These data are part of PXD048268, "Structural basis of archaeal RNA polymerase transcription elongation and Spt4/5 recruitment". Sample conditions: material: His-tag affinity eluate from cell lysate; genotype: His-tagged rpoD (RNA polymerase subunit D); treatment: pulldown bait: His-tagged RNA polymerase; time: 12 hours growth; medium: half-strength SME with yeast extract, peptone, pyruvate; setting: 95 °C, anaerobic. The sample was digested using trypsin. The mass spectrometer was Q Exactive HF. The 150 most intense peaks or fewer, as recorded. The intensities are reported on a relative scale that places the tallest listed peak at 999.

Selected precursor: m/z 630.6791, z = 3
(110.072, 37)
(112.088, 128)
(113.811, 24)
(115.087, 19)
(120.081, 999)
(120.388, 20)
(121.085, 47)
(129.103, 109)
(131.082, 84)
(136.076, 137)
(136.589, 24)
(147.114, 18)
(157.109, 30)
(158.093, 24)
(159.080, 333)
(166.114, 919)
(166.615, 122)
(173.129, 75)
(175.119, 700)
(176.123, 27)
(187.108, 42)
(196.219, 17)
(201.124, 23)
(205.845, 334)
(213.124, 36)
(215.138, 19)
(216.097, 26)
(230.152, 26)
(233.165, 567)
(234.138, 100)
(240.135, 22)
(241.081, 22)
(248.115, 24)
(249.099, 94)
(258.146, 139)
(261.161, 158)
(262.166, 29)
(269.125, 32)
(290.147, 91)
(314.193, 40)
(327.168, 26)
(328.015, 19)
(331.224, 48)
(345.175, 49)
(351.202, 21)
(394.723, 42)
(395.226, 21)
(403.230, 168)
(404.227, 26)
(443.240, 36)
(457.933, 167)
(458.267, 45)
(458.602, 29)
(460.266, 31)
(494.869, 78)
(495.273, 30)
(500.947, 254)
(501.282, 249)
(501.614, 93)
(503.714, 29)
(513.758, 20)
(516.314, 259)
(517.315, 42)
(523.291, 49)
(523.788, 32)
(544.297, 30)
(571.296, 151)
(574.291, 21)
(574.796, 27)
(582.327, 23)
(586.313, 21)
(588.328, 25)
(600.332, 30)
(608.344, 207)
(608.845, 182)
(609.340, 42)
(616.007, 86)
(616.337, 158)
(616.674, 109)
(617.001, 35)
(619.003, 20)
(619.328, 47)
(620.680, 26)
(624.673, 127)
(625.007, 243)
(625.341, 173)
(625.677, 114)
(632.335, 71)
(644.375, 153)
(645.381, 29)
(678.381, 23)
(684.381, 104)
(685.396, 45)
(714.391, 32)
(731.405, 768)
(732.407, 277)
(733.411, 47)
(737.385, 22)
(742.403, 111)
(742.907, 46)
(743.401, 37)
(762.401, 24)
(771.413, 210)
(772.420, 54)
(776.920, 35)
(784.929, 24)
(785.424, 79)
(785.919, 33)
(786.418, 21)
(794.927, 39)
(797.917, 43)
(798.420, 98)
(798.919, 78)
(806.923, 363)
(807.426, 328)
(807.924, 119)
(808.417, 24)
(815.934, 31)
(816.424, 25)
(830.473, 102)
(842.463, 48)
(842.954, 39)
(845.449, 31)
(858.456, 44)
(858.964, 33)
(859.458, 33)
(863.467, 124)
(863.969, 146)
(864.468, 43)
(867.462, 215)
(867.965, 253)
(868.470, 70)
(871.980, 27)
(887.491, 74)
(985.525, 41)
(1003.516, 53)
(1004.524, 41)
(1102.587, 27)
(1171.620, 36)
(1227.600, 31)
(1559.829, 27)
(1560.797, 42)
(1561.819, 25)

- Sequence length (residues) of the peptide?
  16 amino acid residues.

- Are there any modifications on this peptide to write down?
  The answer is no.

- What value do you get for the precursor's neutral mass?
  First m/z − 1.00728, then × 3: 1889.015 Da.

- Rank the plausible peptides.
  FLEERGLGTVSLQERR
Confidence: 0.99
Alternative assignments: none close

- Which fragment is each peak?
  112.09 immonium R-NH3 | 120.08 immonium F | 121.09 immonium F isotope | 157.11 y1-H2O | 158.09 y1-NH3 | 166.11 y2 2+ | 166.62 y2 2+ isotope | 173.13 int(TV-CO) | 175.12 y1 | 176.12 y1 isotope | 187.11 int(VS) | 201.12 int(TV) | 233.17 a2 | 240.14 int(GTV-H2O) | 258.15 int(GTV) | 261.16 b2 | 262.17 b2 isotope | 314.19 y2-NH3 | 331.22 y2 | 345.18 int(GTVS) | 351.20 y5 2+ | 394.72 y6 2+ | 395.23 y6 2+ isotope | 443.24 y3-NH3 | 460.27 y3 | 500.95 y13 3+ | 501.28 y13 3+ isotope | 501.61 y13 3+ 2nd isotope | 523.29 y9 2+ | 523.79 y9 2+ isotope | 571.30 y4-NH3 | 586.31 b11-H2O 2+ | 588.33 y4 | 608.34 y11 2+ | 608.85 y11 2+ isotope | 624.67 precursor-H2O 3+ | 625.01 precursor-NH3 3+ | 625.34 precursor-NH3 3+ isotope | 625.68 precursor-NH3 3+ 2nd isotope | 684.38 y5-NH3 | 742.40 y13-NH3 2+ | 742.91 y13-NH3 2+ isotope | 771.41 y6-NH3 | 772.42 y6-NH3 isotope | 806.92 y14-NH3 2+ | 807.43 y14-NH3 2+ isotope | 807.92 y14-NH3 2+ 2nd isotope | 845.45 b7 | 858.46 b15 2+ | 858.96 b15 2+ isotope | 859.46 b15 2+ 2nd isotope | 863.47 y15-NH3 2+ | 863.97 y15-NH3 2+ isotope | 864.47 y15-NH3 2+ 2nd isotope | 871.98 y15 2+ | 887.49 y7 | 985.53 b9-H2O | 1003.52 b9 | 1004.52 b9 isotope | 1102.59 b10 | 1171.62 b11-H2O | 1559.83 b14